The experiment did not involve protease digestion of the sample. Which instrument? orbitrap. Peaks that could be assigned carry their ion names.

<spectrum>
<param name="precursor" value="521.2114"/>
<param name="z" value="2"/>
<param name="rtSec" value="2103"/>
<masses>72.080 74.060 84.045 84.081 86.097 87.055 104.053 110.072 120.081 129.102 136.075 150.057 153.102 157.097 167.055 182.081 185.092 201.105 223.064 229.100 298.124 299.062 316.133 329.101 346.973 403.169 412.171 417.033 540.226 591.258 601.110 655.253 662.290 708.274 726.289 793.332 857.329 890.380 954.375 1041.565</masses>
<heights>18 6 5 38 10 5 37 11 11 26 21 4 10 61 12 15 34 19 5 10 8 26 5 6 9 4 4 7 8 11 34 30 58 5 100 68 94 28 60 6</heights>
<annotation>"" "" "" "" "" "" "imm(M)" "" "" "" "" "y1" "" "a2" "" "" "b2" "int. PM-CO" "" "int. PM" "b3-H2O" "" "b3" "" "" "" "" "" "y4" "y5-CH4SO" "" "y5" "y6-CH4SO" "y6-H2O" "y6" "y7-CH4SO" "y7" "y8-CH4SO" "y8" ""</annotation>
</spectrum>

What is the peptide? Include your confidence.
SPMADRSM(+15.99)M
Est. probability: 95%

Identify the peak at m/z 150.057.
mz=150.057; ion=y1; description=the last residue (M), charge 1+

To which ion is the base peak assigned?
The annotation at m/z 726.289 is y6, which stands for the last 6 residues (ADRSMM), charge 1+.